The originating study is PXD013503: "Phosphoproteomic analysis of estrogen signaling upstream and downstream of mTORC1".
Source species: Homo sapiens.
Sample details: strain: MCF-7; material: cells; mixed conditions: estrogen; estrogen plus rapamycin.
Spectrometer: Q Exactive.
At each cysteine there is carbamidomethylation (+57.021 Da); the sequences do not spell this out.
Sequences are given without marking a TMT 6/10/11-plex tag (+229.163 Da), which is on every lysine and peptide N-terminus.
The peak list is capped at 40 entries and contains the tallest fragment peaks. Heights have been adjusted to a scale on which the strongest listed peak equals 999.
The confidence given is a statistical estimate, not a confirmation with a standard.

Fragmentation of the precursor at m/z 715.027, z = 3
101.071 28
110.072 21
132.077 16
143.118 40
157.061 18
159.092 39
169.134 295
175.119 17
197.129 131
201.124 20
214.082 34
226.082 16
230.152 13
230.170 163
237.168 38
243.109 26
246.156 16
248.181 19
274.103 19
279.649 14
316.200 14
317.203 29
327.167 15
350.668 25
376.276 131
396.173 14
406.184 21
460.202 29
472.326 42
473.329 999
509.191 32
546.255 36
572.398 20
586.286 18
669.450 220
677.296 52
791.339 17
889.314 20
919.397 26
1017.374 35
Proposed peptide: SCS(+79.97)MNQLSSGIPVPK
Assignment confidence: high
Elemental formula: C82[13C]8H154N21[15N]2O30PS2 | Theoretical neutral mass: 2142.0620 Da | Intensity explained: 82% | Bonds covered: 7 of 14 | Protein: Stromal interaction molecule 2 (STIM2, Q9P246) | Residues: 678-692 | Precursor neutral mass: 2142.059 Da
Interpreted peaks: 473.33 = y_2, 169.13 = internal-PV-CO, 669.45 = y_4, 230.17 = intact tag, 376.28 = y_1, 197.13 = internal-PV, 677.30 = b_4-H3PO4, 237.17 = y_2²⁺, 546.26 = b_3-H3PO4, 1017.37 = b_6, 317.20 = b_1, 101.07 = imm(Q), 243.11 = internal-NQ, 919.40 = b_6-H3PO4, 889.31 = b_5, 201.12 = internal-LS, 572.40 = y_3, 791.34 = b_5-H3PO4